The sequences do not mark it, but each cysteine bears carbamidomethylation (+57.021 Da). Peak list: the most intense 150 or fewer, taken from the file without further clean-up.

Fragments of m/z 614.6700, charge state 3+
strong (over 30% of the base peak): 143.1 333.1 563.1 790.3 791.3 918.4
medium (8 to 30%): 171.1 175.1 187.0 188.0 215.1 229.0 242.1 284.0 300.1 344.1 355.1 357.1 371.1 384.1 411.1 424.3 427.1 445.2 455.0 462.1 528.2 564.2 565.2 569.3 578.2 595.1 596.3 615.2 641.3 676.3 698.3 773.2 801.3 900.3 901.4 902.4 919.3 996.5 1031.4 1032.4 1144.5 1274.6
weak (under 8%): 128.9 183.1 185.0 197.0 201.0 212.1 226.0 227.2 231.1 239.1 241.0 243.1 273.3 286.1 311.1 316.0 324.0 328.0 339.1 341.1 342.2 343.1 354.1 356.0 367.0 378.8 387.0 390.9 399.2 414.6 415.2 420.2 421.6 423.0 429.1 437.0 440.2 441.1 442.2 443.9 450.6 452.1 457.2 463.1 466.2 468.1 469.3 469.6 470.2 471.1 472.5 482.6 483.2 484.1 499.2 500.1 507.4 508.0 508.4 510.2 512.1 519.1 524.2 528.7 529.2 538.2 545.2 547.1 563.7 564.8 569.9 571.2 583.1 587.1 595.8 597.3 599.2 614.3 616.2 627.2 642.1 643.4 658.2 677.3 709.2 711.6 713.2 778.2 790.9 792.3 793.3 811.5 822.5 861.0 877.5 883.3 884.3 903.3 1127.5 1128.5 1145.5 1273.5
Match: GILADVELLQNITEGTR - 0.99
Molecular formula: C79H136N22O28 | Monoisotopic mass: 1840.9894 Da | Mass error: -0.7 ppm | Share of listed intensity explained: 41% | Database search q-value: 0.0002 | From protein: magnesium chelatase (Tery_3224, Q10ZI2) | Residues: 818-834 | Precursor neutral mass: 1840.988 Da
Identified fragments: 143.1 a2 | 171.1 b2 | 175.1 y1 | 284.0 b3 | 333.1 y3 | 355.1 b4 | 445.2 y4-NH3 | 462.1 y4 | 463.1 y4 isotope | 470.2 b5 | 545.2 y5-H2O | 563.1 y5 | 569.3 b6 | 658.2 y6-H2O | 676.3 y6 | 677.3 y6 isotope | 698.3 b7 | 773.2 y7-NH3 | 790.3 y7 | 900.3 y8-H2O | 901.4 y8-NH3 | 902.4 y8-NH3 isotope | 918.4 y8 | 919.3 y8 isotope | 1031.4 y9 | 1144.5 y10 | 1145.5 y10 isotope | 1273.5 y11

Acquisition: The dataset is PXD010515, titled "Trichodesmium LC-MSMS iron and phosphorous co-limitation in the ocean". The sample was obtained from Trichodesmium erythraeum IMS101. Experimental condition: strain: IMS101. Digestion was done with trypsin. Analysis was carried out on Orbitrap Fusion. The fragment scans are low resolution (about ±0.5 m/z).